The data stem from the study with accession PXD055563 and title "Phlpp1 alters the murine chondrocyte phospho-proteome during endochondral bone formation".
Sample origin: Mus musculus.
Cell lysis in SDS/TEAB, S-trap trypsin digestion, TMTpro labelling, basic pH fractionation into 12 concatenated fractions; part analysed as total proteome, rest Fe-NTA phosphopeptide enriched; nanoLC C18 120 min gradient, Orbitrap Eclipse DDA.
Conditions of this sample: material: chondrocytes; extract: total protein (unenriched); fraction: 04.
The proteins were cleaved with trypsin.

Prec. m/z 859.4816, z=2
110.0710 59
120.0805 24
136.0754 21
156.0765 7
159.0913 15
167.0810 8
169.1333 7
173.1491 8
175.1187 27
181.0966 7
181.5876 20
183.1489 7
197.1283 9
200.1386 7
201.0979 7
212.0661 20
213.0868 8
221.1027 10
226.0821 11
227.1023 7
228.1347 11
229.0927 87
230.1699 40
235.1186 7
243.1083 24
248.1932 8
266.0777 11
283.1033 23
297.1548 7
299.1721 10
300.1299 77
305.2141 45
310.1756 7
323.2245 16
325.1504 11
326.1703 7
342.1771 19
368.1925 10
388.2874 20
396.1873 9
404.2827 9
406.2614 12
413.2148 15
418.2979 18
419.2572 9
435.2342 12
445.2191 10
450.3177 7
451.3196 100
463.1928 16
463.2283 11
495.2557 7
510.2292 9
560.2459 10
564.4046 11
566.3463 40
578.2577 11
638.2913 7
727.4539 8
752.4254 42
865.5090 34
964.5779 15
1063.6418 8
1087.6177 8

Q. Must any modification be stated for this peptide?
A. Reportable modification: yes; a TMTpro tag on K12.

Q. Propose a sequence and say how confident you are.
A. NNALNQVVLWDK[TMTpro] [very high]

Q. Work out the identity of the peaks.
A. Imm-W (159.0913), int(LN-CO) (200.1386), a2 (201.0979), b2-NH3 (212.0661), int(LN) (228.1347), b2 (229.0927), int(NQ) (243.1083), b3-NH3 (283.1033), int(NAL) (299.1721), b3 (300.1299), tag ion (305.2141), int(NQV) (342.1771), b4-NH3 (396.1873), b4 (413.2148), y1 (451.3196), b5-NH3 (510.2292), y2 (566.3463), b6-NH3 (638.2913), y3 (752.4254), y4 (865.5090), y5 (964.5779), y6 (1063.6418)

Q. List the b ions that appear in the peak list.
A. b2, b3 and b4.